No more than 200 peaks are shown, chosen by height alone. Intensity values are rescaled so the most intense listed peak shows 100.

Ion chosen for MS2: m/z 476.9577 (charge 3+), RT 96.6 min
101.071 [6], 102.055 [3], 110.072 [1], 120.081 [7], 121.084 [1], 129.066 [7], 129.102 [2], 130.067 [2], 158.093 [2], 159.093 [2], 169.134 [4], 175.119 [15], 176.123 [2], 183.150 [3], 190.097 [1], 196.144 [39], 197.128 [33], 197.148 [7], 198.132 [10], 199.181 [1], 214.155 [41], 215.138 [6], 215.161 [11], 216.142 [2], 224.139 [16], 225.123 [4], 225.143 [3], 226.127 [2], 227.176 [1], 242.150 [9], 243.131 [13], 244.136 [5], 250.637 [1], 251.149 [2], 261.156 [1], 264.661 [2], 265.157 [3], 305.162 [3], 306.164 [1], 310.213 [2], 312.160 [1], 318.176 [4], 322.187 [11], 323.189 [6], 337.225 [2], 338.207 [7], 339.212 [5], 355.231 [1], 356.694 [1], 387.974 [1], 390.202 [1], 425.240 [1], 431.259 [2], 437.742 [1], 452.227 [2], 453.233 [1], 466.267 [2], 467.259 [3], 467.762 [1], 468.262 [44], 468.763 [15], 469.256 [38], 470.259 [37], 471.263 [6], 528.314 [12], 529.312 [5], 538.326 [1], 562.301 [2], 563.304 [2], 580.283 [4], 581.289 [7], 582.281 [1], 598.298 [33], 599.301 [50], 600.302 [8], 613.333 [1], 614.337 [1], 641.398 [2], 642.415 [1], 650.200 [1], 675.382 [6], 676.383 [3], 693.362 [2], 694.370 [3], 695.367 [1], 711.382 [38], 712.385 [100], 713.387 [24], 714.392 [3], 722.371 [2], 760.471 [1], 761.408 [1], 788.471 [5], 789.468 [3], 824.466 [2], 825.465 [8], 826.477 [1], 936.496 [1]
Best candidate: LHPDVLLLPIGNK (0.90)
Precursor error: +0.9 ppm; Intensity explained: 7%; Bond coverage: 8 of 12; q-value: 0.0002; Neutral mass: 1427.851 Da; Order not fixed by the main ion series: L1-H2, P3-V5, N12-K13
Fragment matches:
261.156  y2
318.176  y3
431.259  y4
528.314  y5
264.661  y5²⁺
641.398  y6
251.149  b2
562.301  b5
675.382  b6
788.471  b7
129.102  y1-H2O
760.471  a7
110.072  Imm-H
529.312  y5 13C
676.383  b6 13C
789.468  b7 13C
Another precursor seems to contribute: QILEFFR/2 at m/z 476.77, with y1 175.119, b2 242.150, y2 322.187, b3 355.231, y3 469.256, y4 598.298, y5 711.382, y6 824.466

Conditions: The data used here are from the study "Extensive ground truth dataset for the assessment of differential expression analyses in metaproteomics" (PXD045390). Cleaved with trypsin. Mass spectrometer: Orbitrap Exploris 480. Fragmentation method: HCD.